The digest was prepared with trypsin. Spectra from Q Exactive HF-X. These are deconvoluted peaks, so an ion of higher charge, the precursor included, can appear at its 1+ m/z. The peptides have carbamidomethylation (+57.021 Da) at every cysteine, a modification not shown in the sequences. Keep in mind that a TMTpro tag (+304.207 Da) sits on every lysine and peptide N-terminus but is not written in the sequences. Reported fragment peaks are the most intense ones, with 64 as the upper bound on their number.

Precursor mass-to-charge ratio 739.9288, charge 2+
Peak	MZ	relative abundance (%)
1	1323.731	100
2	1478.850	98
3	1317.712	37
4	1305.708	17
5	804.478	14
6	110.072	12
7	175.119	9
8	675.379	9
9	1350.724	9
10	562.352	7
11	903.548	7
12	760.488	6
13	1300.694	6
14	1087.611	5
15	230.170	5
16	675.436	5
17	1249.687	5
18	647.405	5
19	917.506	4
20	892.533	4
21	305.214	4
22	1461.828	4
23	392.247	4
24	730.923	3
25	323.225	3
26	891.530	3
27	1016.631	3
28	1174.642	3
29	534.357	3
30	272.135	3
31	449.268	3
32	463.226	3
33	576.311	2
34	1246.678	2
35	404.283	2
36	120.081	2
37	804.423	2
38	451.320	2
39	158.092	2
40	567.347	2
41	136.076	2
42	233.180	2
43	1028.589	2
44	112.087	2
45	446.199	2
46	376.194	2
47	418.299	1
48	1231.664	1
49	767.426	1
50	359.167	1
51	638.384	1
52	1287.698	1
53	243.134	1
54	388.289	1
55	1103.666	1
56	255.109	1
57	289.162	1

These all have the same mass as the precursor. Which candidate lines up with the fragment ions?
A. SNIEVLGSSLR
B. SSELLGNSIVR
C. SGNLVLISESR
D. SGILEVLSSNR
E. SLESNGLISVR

Choice D, SGILEVLSSNR.

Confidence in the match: secure, 99%
Annotated peaks: 112.087 -> Imm-R-NH3, 158.092 -> y1-NH3+, 175.119 -> y1+, 272.135 -> y2-NH3+, 289.162 -> y2+, 305.214 -> intact tag, 359.167 -> y3-NH3+, 376.194 -> y3+, 392.247 -> b1+, 446.199 -> y4-NH3+, 449.268 -> b2+, 463.226 -> y4+, 534.357 -> a3+, 562.352 -> b3+, 576.311 -> y5+, 675.379 -> y6+, 675.436 -> b4+, 730.923 -> precursor-H2O++, 804.423 -> y7+, 804.478 -> b5+, 903.548 -> b6+, 917.506 -> y8+, 1016.631 -> b7+, 1087.611 -> y10+, 1103.666 -> b8+, 1478.850 -> precursor+